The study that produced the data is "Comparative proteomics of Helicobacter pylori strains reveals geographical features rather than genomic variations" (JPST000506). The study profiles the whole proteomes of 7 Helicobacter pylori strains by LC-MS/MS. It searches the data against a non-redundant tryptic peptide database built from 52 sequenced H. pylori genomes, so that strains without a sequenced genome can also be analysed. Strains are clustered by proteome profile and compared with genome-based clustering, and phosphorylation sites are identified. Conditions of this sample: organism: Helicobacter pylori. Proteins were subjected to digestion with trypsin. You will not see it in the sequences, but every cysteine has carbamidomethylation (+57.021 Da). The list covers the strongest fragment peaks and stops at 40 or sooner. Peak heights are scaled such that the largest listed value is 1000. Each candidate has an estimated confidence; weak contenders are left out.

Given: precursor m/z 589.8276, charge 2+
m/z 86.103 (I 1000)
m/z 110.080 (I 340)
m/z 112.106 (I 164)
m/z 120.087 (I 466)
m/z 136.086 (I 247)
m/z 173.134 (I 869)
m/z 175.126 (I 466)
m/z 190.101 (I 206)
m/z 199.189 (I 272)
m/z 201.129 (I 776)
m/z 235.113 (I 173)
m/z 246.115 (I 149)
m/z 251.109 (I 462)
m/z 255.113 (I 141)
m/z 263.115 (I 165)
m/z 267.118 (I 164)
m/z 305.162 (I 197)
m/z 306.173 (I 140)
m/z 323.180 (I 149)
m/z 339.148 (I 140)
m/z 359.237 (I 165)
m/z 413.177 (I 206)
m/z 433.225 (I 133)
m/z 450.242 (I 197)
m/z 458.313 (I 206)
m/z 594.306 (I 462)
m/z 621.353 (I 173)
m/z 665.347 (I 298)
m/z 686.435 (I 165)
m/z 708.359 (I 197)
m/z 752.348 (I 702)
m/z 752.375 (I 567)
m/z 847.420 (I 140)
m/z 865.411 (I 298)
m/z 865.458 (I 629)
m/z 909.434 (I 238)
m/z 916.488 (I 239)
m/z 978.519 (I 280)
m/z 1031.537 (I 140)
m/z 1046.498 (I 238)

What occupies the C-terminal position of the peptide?
Arginine, i.e. R.

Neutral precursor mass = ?
Computed: 1177.641 Da. Method: (m/z − 1.00728) × 2.

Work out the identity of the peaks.
175.126 y1 +R
450.242 y4 +GAF
594.306 y6 +SG
665.347 y7 +A
752.375 y8 +S
865.458 y9 +I
433.225 y9^2+
978.519 y10 +I
201.129 b2 +SL
305.162 y2-NH3
847.420 y9-H2O
173.134 a2
246.115 SAS internal

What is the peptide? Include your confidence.
SLIISASGGAFR
Certainty: almost certain